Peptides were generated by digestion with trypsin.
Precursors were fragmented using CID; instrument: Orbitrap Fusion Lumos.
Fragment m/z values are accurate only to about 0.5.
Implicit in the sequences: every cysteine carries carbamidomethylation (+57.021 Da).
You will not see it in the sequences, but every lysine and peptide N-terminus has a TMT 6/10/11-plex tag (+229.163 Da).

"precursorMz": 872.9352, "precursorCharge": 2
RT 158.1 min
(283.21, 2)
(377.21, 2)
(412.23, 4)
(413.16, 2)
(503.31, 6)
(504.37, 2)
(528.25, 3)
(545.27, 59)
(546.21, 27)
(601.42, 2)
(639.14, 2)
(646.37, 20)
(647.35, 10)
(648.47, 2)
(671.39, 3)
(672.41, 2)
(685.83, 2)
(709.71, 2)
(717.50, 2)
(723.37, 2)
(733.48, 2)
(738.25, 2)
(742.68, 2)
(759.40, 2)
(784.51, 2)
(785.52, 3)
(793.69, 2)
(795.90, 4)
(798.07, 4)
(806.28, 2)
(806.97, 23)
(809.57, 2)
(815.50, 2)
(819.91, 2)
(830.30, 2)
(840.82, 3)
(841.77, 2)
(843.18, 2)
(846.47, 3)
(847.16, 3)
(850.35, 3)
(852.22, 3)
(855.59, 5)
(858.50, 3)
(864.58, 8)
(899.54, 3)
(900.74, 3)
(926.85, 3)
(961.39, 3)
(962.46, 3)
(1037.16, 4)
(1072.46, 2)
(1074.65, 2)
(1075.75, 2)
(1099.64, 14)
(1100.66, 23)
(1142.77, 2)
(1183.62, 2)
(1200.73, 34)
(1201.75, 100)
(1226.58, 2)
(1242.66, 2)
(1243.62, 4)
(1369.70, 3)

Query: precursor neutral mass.
1743.856 Da, the result of (m/z minus 1.00728) times 2.

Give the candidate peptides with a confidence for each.
CIPALDSLTPANED (firm, 99%)

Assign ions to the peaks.
377.21 -> y(3); 545.27 -> y(5); 646.37 -> y(6); 759.40 -> y(7); 846.47 -> y(8); 961.39 -> y(9); 1242.66 -> y(12); 503.31 -> b(2); 671.39 -> b(4); 784.51 -> b(5); 899.54 -> b(6); 1099.64 -> b(8); 1200.73 -> b(9); 528.25 -> y(5)-NH3; 504.37 -> b(2) isotope; 546.21 -> y(5) isotope; 647.35 -> y(6) isotope

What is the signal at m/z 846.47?
m/z 846.47 is assigned as y(8), that is, the last 8 residues (SLTPANED), charge 1+.

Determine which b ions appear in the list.
b2, b4, b5, b6, b8 and b9.

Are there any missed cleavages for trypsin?
None.

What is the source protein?
60 kDa heat shock protein, mitochondrial (HSPD1, P10809), residues 447 to 460.